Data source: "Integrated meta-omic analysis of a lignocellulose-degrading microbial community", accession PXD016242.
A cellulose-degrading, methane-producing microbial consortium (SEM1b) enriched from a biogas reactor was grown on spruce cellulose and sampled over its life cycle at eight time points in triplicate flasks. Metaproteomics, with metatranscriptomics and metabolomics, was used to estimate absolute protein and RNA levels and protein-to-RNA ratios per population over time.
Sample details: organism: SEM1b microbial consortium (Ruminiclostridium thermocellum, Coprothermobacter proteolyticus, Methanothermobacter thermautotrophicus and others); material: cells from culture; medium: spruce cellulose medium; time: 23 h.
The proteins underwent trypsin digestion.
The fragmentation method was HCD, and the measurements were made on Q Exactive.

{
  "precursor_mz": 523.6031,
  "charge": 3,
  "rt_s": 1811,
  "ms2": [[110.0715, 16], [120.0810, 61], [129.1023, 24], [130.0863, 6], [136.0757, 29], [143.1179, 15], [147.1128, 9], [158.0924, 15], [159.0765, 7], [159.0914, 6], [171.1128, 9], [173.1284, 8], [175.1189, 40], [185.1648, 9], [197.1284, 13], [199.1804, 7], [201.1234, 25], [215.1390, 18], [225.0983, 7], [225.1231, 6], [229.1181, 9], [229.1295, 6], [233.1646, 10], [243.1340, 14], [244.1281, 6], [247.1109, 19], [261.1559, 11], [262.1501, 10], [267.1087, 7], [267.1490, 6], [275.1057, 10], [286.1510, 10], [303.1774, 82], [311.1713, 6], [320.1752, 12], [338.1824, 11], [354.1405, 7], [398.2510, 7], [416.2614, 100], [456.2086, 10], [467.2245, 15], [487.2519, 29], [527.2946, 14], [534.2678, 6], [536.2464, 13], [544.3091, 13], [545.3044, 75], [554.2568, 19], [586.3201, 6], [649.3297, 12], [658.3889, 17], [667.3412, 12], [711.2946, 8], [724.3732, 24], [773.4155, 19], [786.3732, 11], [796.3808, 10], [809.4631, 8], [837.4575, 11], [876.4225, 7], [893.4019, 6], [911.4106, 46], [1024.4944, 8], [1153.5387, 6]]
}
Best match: LSHQ[Deamidated]SLEDLELGAR
How sure: near certain
Monoisotopic mass: 1567.7842 Da; Matched intensity: 65%; Bonds covered: 11 of 13; Source protein: Cysteine--tRNA ligase (cysS, A3DH43); Measured neutral mass: 1567.787 Da
Matched peaks:
mz,ion
110.0715,imm H
143.1179,int LG-CO
158.0924,y_1-NH3
171.1128,int LG
173.1284,a_2
175.1189,y_1
201.1234,b_2
215.1390,int LE-CO
225.0983,int SH
225.1231,int LE-H2O
229.1181,int DL
229.1295,y_2-NH3
243.1340,int LE
267.1087,int HQ[Deamidated]
286.1510,y_3-NH3
303.1774,y_3
320.1752,b_3-H2O
338.1824,b_3
354.1405,int SHQ[Deamidated]
398.2510,y_4-H2O
416.2614,y_4
456.2086,b_8++
467.2245,b_4
527.2946,y_5-H2O
536.2464,b_5-H2O
545.3044,y_5
554.2568,b_5
649.3297,b_6-H2O
658.3889,y_6
667.3412,b_6
773.4155,y_7
796.3808,b_7
893.4019,b_8-H2O
911.4106,b_8
1024.4944,b_9
1153.5387,b_10